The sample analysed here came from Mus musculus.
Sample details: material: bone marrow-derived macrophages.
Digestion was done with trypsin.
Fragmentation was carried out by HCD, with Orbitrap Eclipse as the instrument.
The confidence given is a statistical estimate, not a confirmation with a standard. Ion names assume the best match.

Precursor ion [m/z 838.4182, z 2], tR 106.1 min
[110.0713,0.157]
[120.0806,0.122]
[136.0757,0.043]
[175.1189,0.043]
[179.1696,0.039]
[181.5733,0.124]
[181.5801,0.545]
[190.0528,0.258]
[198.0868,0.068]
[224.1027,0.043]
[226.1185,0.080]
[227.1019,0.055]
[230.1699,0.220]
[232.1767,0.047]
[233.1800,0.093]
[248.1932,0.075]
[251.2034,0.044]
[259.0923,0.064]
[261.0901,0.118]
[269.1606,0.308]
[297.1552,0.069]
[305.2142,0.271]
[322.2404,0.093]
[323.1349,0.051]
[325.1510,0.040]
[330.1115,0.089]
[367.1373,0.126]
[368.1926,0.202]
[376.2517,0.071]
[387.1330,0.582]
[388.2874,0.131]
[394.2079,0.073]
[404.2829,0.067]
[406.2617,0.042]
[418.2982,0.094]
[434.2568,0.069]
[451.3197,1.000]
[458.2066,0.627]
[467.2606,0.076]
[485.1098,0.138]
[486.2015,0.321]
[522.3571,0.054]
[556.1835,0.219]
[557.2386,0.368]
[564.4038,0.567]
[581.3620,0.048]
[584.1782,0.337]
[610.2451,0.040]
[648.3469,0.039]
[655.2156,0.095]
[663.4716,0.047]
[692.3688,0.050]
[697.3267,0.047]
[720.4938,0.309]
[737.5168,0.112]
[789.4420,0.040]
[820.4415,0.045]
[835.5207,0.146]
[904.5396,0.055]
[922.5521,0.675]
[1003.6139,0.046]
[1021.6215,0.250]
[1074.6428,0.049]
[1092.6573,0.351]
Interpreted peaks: [(190.0528, "b1+"), (261.0901, "b2+"), (305.2142, "tag ion"), (330.1115, "b3-H3PO4+"), (387.1330, "b4-H3PO4+"), (451.3197, "y1+"), (485.1098, "b4+"), (486.2015, "b5-H3PO4+"), (556.1835, "a5+"), (557.2386, "b6-H3PO4+"), (564.4038, "y2+"), (584.1782, "b5+"), (655.2156, "b6+"), (663.4716, "y3+"), (720.4938, "y4+"), (835.5207, "y5+"), (904.5396, "y6-H2O+"), (922.5521, "y6+"), (1003.6139, "y7-H2O+"), (1021.6215, "y7+"), (1074.6428, "y8-H2O+"), (1092.6573, "y8+")]
Best match: [Acetyl]-M[Oxidation]AS[Phospho]GVAVSDGVIK[TMTpro]
Assignment confidence: almost certain
PTMs: acetylation on the N-terminus, oxidation on M1, phosphorylation on S3 and a TMTpro tag on K13 | Monoisotopic mass: 1674.8224 Da | Bond coverage: 11 of 12 | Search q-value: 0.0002 | Protein match: Cofilin-1 (Cfl1, P18760) | Position in protein: 1-13 | Organism: Mus musculus | Measured neutral mass: 1674.822 Da | Residues the ladder does not order: S3-G4